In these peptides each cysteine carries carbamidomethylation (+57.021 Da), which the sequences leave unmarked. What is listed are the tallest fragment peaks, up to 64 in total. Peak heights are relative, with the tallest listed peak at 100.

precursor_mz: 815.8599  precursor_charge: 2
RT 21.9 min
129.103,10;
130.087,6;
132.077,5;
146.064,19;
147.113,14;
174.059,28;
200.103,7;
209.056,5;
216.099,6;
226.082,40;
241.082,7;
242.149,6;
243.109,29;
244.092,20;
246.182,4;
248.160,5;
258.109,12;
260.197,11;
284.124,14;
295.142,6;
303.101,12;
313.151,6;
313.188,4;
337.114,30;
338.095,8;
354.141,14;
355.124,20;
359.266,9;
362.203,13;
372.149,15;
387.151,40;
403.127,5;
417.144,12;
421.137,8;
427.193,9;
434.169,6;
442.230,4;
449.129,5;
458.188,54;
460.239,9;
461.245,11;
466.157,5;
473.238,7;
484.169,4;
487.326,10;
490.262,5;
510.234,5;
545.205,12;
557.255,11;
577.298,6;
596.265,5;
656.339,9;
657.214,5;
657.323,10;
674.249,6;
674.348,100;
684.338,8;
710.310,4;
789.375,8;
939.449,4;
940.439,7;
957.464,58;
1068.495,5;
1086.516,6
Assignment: [+42.0106]-MENQEPADPSQNTK (confidence 0.99)
Mods: acetylation on the N-terminus; Calculated mass: 1629.6941 Da; Error: +6.9 ppm; Cleavages seen: 12 of 13; Neutral mass: 1629.705 Da
Fragment annotation:
129.103,10 [y1-H2O];
130.087,6 [y1-NH3];
132.077,5 [?];
146.064,19 [a1];
147.113,14 [y1];
174.059,28 [b1];
200.103,7 [?];
209.056,5 [?];
216.099,6 [internal SQ];
226.082,40 [internal EN-H2O];
241.082,7 [?];
242.149,6 [?];
243.109,29 [internal NQ];
244.092,20 [internal EN];
246.182,4 [?];
248.160,5 [y2];
258.109,12 [internal QE];
260.197,11 [?];
284.124,14 [internal PAD];
295.142,6 [internal PSQ-H2O];
303.101,12 [b2];
313.151,6 [internal PSQ];
313.188,4 [?];
337.114,30 [?];
338.095,8 [?];
354.141,14 [internal ENQ-H2O];
355.124,20 [?];
359.266,9 [?];
362.203,13 [y3];
372.149,15 [internal ENQ];
387.151,40 [?];
403.127,5 [?];
417.144,12 [b3];
421.137,8 [?];
427.193,9 [internal PSQN];
434.169,6 [?];
442.230,4 [?];
449.129,5 [?];
458.188,54 [?];
460.239,9 [?];
461.245,11 [?];
466.157,5 [?];
473.238,7 [y4-NH3];
484.169,4 [?];
487.326,10 [?];
490.262,5 [y4];
510.234,5 [?];
545.205,12 [b4];
557.255,11 [?];
577.298,6 [y5];
596.265,5 [internal PADPSQ];
656.339,9 [y6-H2O];
657.214,5 [b5-NH3];
657.323,10 [y6-NH3];
674.249,6 [b5];
674.348,100 [y6];
684.338,8 [?];
710.310,4 [?];
789.375,8 [y7];
939.449,4 [y9-H2O];
940.439,7 [y9-NH3];
957.464,58 [y9];
1068.495,5 [y10-H2O];
1086.516,6 [y10]

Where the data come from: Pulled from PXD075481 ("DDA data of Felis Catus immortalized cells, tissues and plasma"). The sample originates from Felis catus. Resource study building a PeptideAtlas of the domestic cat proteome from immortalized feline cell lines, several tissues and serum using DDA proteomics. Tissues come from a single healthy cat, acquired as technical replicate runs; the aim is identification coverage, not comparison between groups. Sample conditions: material: brain tissue; health: healthy. Digest: trypsin. The instrument was Q Exactive HF, and the fragmentation method was HCD.